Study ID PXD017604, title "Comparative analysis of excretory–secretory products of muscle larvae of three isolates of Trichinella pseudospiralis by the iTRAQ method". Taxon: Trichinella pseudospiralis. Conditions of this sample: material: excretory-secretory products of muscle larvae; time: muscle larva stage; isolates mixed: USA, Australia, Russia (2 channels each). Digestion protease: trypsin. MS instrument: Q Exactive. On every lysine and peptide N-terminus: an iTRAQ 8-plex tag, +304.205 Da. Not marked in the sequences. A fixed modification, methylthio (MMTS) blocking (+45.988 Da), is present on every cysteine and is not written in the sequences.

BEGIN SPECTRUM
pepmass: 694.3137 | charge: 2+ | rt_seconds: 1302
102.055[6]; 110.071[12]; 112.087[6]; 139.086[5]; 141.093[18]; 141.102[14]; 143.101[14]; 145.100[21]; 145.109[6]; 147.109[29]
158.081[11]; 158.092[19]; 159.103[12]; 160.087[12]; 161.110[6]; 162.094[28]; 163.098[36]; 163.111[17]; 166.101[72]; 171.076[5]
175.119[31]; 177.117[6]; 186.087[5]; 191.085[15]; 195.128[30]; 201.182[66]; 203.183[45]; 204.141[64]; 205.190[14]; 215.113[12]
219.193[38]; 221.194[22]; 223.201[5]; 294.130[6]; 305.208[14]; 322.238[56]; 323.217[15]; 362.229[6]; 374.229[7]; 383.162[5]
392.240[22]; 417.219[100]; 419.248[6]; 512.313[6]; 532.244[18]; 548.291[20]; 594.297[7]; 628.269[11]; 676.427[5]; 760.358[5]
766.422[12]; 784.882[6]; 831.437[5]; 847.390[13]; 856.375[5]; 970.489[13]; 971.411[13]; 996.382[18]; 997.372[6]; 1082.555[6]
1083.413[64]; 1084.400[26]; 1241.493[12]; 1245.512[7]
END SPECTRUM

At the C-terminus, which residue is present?
It is arginine (R).

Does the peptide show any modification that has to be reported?
None.

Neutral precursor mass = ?
1386.613 Da, from (m/z − 1.00728) × 2.

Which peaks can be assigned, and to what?
102.06,E immonium
112.09,R-NH3 immonium
158.09,y1-NH3
175.12,y1
215.11,y2-NH3
392.24,b1
417.22,y4
532.24,y5
628.27,b3
760.36,y7
847.39,y8
856.38,b5
971.41,b6
996.38,y9

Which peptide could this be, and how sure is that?
SCSVEDGQGR (confidence 0.99)

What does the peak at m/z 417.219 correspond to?
Ion y4 is the peak at m/z 417.219: the last 4 residues (GQGR), charge 1+.

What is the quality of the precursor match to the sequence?
Against the calculated m/z of 694.3160, the error is -3.3 ppm.